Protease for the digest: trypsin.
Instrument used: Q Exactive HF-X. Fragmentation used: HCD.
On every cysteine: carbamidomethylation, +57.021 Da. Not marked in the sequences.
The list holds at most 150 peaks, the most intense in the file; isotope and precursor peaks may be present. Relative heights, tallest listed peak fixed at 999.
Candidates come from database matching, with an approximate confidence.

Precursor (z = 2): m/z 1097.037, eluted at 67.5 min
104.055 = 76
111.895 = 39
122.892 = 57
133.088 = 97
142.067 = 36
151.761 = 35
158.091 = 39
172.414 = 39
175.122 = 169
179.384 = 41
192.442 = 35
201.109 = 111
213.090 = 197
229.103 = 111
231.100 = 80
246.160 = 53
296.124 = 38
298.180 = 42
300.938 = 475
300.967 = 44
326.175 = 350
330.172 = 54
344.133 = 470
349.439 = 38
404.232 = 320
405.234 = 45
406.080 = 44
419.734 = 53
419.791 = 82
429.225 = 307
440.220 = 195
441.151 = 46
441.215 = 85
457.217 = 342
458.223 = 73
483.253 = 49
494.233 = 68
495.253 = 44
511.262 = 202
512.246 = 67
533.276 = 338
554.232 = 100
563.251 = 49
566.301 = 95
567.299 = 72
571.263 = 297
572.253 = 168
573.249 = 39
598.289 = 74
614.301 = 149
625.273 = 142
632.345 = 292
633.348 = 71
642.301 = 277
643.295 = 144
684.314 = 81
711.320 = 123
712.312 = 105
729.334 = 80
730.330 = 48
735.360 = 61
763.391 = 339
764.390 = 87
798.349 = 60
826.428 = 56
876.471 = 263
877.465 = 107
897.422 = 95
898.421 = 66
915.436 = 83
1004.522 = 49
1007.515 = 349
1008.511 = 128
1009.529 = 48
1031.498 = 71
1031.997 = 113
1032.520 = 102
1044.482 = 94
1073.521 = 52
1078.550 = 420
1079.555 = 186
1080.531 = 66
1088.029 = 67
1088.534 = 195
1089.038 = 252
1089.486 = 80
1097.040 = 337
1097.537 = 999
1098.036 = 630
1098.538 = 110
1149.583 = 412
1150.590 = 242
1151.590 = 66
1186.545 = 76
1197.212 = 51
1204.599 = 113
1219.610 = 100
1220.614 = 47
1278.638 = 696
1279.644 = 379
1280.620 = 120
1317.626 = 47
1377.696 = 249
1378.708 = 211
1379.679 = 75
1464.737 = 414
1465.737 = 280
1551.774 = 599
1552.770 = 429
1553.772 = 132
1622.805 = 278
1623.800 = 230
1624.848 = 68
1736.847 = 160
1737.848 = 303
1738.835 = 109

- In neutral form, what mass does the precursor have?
  From (m/z − 1.00728) × 2 we get 2192.059 Da.

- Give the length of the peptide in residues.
  21 residues long.

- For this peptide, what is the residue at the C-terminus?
  Arginine, i.e. R.

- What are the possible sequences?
  MPDLNASSVEAAMLMVEGTAR
Conf.: high

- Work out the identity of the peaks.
  1278.638 y12
1551.774 y15
344.133 b3
1552.770 y15 iso1
1078.550 y10
1464.737 y14
1149.583 y11
1279.644 y12 iso1
326.175 PDL internal
1007.515 y9
457.217 b4
763.391 y7
533.276 y5
1097.040 prec(2+)
404.232 y4
429.225 a4
1737.848 y17 iso1
571.263 b5
632.345 y6
1465.737 y14 iso1
1622.805 y16
642.301 b6
876.471 y8
1089.038 prec-NH3(2+) iso1
1377.696 y13
1150.590 y11 iso1
1623.800 y16 iso1
1378.708 y13 iso1
213.090 PD internal
1088.534 prec-NH3(2+)
440.220 PDLN internal
1079.555 y10 iso1
175.122 y1
1736.847 y17
614.301 a6
625.273 b6-NH3
1553.772 y15 iso2
1008.511 y9 iso1
711.320 b7-H2O
229.103 b2
201.109 a2
712.312 b7-NH3
554.232 b5-NH3
897.422 b9-H2O
566.301 y11-H2O(2+)
1044.482 b10
764.390 y7 iso1
915.436 b9
729.334 b7
104.055 M immonium
1186.545 b12
598.289 PDLNAS internal
458.223 b4 iso1
633.348 y6 iso1
1088.029 prec-H2O(2+)
898.421 b9-H2O iso1
1151.590 y11 iso2
798.349 b8-H2O
246.160 y2
730.330 b7 iso1
405.234 y4 iso1
158.091 y1-NH3